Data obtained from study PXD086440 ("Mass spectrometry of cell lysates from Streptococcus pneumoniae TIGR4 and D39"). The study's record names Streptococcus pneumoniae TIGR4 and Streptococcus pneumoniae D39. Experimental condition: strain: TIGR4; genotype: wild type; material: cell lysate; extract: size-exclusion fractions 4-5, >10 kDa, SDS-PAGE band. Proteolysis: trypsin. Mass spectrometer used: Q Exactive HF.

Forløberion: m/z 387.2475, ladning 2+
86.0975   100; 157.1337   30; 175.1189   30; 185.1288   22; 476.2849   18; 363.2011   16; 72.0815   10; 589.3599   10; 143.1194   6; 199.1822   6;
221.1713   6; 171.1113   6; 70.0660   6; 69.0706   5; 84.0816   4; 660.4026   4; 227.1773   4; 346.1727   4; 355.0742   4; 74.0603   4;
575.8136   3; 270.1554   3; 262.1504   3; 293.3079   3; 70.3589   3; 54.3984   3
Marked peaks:
175.12 → y1
262.15 → y2
363.20 → y3
476.28 → y4
589.36 → y5
660.40 → y6
185.13 → b2
346.17 → y3-NH3
157.13 → a2
199.18 → internal IL-CO
227.18 → internal IL
74.06 → imm T
86.10 → imm L/I
Matches:
* IAILTSR 99%
Backbone bonds with an ion: 6 of 6
Organism: Streptococcus pneumoniae